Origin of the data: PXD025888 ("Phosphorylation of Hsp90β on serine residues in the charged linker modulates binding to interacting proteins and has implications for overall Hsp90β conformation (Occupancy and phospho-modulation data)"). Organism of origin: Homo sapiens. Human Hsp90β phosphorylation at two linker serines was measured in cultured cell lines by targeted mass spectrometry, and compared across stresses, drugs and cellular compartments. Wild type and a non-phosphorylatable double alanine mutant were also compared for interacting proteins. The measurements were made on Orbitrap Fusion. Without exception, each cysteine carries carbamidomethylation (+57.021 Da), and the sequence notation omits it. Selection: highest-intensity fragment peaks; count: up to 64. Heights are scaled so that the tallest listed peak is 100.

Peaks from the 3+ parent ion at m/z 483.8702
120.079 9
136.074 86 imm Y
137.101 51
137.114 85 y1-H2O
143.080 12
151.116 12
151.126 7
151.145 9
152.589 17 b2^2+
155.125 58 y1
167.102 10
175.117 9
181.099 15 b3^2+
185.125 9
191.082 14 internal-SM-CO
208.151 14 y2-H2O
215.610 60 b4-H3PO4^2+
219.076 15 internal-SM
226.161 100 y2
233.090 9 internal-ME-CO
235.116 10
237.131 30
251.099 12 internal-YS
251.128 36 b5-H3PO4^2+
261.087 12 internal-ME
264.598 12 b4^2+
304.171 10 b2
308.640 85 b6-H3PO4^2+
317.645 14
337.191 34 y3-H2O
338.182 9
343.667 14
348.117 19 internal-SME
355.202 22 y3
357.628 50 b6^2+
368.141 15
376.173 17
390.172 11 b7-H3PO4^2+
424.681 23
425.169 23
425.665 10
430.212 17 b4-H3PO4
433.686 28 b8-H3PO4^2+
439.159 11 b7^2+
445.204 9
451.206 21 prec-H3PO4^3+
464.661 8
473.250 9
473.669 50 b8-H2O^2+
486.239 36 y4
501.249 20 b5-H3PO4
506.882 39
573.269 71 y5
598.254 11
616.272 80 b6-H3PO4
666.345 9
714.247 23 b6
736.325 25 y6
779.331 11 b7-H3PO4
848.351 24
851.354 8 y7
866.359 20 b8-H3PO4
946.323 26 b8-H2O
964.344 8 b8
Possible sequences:
* HR[+10.0083]GS[+79.9663]ADYSMEAK[+8.0142] [0.99]
Calculated mass: 1448.5874 Da
Precursor error: +0.9 ppm
Protein: Transducin-like enhancer protein 3 (TLE3, Q04726)
Species: Homo sapiens
Neutral mass: 1448.589 Da
Residues the ladder does not order: H1-R2